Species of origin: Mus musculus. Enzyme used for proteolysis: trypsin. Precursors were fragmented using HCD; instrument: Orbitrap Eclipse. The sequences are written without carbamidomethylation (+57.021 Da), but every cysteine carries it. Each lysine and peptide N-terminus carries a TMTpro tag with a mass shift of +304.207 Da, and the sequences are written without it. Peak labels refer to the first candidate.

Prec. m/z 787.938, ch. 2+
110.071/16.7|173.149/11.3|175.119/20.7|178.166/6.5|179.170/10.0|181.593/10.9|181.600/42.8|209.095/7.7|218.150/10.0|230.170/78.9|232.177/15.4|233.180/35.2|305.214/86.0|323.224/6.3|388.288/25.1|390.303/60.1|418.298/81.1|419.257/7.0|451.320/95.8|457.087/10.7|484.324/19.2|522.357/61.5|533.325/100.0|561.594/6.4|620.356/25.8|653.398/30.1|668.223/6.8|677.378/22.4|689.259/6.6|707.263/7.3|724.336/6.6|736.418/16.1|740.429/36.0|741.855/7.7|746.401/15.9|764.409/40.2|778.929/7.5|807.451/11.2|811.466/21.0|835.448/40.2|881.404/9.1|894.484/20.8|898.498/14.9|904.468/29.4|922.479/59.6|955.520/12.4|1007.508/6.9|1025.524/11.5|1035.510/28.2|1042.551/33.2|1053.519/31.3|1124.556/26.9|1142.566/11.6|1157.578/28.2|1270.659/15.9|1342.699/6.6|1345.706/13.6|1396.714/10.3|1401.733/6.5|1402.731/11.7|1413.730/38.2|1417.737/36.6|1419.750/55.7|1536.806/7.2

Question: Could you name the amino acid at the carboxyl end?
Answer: That is lysine (K).

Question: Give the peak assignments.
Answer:
451.32,y1
522.36,y2
653.40,y3
740.43,y4
811.47,y5
898.50,y6
955.52,y7
1042.55,y8
1157.58,y9
418.30,b1
533.33,b2
620.36,b3
677.38,b4
764.41,b5
835.45,b6
922.48,b7
1053.52,b8
1124.56,b9
1025.52,y8-NH3
746.40,b5-H2O
904.47,b7-H2O
1035.51,b8-H2O
390.30,a1
736.42,a5
807.45,a6
894.48,a7
778.93,p-H2O²⁺
305.21,tag ion

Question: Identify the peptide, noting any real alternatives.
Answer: LDSGSASMAK, 99%

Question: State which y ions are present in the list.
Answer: y1, y2, y3, y4, y5, y6, y7, y8 and y9.

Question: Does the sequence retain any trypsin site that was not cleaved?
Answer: There are none.

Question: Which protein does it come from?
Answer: Long-chain specific acyl-CoA dehydrogenase, mitochondrial (Acadl, P51174), residues 360 to 369.